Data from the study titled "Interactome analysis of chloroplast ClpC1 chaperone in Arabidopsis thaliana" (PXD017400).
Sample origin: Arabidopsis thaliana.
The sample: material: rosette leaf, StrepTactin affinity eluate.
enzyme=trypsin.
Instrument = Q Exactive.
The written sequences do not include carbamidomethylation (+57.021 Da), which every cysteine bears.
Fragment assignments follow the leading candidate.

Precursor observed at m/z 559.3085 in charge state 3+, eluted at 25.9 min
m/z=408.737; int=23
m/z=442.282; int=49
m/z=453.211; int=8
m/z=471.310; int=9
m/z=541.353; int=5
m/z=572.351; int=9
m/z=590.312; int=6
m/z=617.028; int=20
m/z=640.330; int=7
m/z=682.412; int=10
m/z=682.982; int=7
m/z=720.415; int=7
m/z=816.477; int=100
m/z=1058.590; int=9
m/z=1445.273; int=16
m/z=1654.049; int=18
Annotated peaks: 471.310 -> y4, 572.351 -> y5 +T, 816.477 -> y7 +PF, 408.737 -> y7++, 1058.590 -> y9 +EI
First choice: GSGFVAVEIPFTPRAK
Estimated probability: 90%
Mods: none
Chemical formula: C78H122N20O21
Precursor mass error: -3.4 ppm
Share of listed intensity explained: 49%
Bonds covered: 4 of 15
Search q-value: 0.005